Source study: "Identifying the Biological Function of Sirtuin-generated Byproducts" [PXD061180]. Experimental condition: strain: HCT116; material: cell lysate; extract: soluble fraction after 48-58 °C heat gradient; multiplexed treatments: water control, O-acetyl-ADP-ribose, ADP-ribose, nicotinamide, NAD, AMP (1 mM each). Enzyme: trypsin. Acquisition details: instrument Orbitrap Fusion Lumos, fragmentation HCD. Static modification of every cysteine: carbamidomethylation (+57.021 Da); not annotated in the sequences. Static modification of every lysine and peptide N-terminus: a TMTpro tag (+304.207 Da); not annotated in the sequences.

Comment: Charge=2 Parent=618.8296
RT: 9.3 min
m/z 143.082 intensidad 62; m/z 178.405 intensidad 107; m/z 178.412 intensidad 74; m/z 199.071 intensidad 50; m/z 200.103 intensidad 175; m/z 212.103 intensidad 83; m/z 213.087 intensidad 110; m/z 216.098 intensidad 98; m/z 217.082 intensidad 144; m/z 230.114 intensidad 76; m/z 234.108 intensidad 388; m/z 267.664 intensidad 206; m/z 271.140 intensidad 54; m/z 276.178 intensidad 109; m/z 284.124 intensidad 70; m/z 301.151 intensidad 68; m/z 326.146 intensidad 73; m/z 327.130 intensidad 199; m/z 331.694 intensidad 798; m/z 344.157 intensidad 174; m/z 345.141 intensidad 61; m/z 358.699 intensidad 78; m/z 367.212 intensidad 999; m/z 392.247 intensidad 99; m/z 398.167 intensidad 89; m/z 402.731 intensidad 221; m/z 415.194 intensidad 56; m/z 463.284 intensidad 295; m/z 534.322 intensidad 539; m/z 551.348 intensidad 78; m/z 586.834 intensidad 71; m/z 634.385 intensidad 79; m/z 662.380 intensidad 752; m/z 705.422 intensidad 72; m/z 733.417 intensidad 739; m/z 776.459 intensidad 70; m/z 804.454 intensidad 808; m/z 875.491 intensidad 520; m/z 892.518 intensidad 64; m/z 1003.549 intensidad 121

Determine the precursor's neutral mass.
By the relation M = (m/z − 1.00728) × 2, M is 1235.645 Da.

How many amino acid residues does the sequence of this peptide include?
10 residues.

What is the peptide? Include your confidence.
SAAQAAAQTN
Certainty: 0.99

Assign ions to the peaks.
143.082 is int(AA) | 200.103 is int(AQ) | 212.103 is int(QT-H2O) | 216.098 is y(2)-H2O | 217.082 is y(2)-NH3 | 230.114 is int(QT) | 234.108 is y(2) | 271.140 is int(AAQ) | 301.151 is int(AQT) | 344.157 is y(3)-H2O | 345.141 is y(3)-NH3 | 392.247 is b(1) | 415.194 is y(4)-H2O | 463.284 is b(2) | 534.322 is b(3) | 634.385 is a(4) | 662.380 is b(4) | 705.422 is a(5) | 733.417 is b(5) | 776.459 is a(6) | 804.454 is b(6) | 875.491 is b(7) | 1003.549 is b(8)

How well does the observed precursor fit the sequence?
Error in ppm: +1.3 (calculated m/z 618.8288).

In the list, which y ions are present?
y2.

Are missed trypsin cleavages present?
None.

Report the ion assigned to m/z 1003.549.
The peak at m/z 1003.549 is the ion b(8), which here means the first 8 residues (SAAQAAAQ), charge 1+.